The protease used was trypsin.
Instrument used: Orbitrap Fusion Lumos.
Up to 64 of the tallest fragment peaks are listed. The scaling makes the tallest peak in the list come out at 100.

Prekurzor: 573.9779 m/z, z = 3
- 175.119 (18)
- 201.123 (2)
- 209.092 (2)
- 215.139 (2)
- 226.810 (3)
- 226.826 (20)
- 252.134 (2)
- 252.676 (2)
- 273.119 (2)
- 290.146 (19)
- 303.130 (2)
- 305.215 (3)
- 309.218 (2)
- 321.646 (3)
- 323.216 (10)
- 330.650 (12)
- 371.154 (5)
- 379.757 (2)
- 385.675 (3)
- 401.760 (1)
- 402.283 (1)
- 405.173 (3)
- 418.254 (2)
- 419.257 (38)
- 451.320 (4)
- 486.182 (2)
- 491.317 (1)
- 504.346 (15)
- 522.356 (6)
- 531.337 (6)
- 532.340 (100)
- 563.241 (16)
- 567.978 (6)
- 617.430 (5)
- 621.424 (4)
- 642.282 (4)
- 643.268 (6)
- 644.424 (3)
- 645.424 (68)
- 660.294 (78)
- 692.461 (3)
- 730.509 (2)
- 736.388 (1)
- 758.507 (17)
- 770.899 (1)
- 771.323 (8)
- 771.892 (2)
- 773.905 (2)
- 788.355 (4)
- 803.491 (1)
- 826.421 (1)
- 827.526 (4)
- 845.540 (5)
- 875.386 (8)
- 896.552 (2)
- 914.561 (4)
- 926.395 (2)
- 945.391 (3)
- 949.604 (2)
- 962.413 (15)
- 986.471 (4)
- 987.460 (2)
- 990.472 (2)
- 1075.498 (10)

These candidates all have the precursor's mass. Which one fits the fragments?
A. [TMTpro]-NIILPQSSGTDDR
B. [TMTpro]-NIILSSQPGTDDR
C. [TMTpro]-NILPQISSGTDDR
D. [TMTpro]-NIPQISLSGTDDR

B. Matched b and y ions: 10 for A, 15 for B, 8 for C and 6 for D.

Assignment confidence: 99%
Marked peaks: y1 (175.119); y2 (290.146); y3 (405.173); y5 (563.241); y6 (660.294); y6++ (330.650); y7 (788.355); y8 (875.386); y9 (962.413); y10 (1075.498); b1 (419.257); b2 (532.340); b3 (645.424); b4 (758.507); b5 (845.540); y2-NH3 (273.119); y6-H2O (642.282); y6-NH3 (643.268); y6-H2O++ (321.646); y7-NH3 (771.323); y7-H2O++ (385.675); y9-NH3 (945.391); b5-H2O (827.526); b6-H2O (914.561); a2 (504.346); a3 (617.430); a4 (730.509); precursor-H2O+++ (567.978); int(LS) (201.123); int(SSQ) (303.130); int(PGTD) (371.154); int(PGTDD) (486.182); whole tag (305.215)